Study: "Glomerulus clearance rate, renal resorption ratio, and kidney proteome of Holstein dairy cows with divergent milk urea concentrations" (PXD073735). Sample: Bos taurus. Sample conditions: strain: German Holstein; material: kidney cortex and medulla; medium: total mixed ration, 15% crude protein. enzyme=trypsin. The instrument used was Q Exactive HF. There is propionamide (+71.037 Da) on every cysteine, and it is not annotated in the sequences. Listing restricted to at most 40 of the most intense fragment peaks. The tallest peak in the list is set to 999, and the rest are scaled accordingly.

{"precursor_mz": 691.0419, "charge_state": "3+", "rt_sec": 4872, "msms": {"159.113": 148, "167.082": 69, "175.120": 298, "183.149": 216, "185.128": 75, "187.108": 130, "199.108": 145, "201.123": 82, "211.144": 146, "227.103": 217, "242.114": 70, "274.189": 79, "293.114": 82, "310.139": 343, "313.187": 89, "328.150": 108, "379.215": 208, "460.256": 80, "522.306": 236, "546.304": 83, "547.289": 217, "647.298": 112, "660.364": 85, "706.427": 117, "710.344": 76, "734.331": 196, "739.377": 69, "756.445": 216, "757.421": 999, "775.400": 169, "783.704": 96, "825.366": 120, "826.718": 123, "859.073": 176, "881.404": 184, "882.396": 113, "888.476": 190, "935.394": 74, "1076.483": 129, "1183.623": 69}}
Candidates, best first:
1. IAQFLSDIPETVPLSAVN(deam)R (90%)
Modifications: deamidation on N18
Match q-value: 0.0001
Source protein: Acetyl-CoA acyltransferase 1 (ACAA1, Q3ZC41)
Observed mass: 2070.104 Da
Peaks accounted for: 757.42 = y7; 310.14 = internal PET-H2O; 175.12 = y1; 547.29 = y5; 379.22 = y7^2; 888.48 = b8; 775.40 = b7; 328.15 = internal PET; 313.19 = b3; 660.36 = b6; 460.26 = b4; 185.13 = b2; 1183.62 = y11